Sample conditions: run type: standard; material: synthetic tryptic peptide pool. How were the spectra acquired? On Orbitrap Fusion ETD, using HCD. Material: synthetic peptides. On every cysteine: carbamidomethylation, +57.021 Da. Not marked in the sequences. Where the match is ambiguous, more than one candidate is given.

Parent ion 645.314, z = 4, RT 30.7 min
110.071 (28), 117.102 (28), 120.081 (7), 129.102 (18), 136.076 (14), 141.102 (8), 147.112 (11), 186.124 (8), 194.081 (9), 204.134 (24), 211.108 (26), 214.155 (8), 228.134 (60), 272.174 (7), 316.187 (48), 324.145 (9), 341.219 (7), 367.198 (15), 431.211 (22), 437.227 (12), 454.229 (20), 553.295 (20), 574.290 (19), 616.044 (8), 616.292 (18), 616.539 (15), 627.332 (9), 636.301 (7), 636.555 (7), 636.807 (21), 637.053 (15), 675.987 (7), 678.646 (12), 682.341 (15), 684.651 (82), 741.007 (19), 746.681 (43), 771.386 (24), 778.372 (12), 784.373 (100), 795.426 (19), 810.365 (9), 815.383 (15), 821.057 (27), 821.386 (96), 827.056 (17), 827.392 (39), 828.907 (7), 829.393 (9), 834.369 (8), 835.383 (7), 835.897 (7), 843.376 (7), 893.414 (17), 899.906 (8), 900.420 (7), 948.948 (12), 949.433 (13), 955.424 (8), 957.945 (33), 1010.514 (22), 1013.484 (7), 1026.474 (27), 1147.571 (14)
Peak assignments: 147.112 is y1; 204.134 is y2; 367.198 is y3; 454.229 is y4; 553.295 is y5; 682.341 is y6; 795.426 is y7; 1010.514 is y9; 1147.571 is y10; 574.290 is y10^2; 771.386 is y14^2; 828.907 is y15^2; 893.414 is y16^2; 957.945 is y17^2; 1026.474 is y18^2; 684.651 is y18^3; 746.681 is y19^3; 784.373 is y20^3; 827.056 is y21^3; 228.134 is b2; 341.219 is b3; 948.948 is b16^2; 1013.484 is b17^2; 675.987 is b17^3; 129.102 is y1-18; 186.124 is y2-18; 949.433 is y17-17^2; 211.108 is b2-17; 324.145 is int WH; 437.227 is int LWH; 110.071 is imm(H); 136.076 is imm(Y); 827.392 is y21^3 M+1
Peptide matches: {"VQLWHEEDSGHLHSQLEVSYGK": "high, 99%"}
Theoretical neutral mass: 2577.2248 Da | Share of listed intensity explained: 62% | Backbone bonds with an ion: 17 of 21 | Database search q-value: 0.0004 | Precursor neutral mass: 2577.227 Da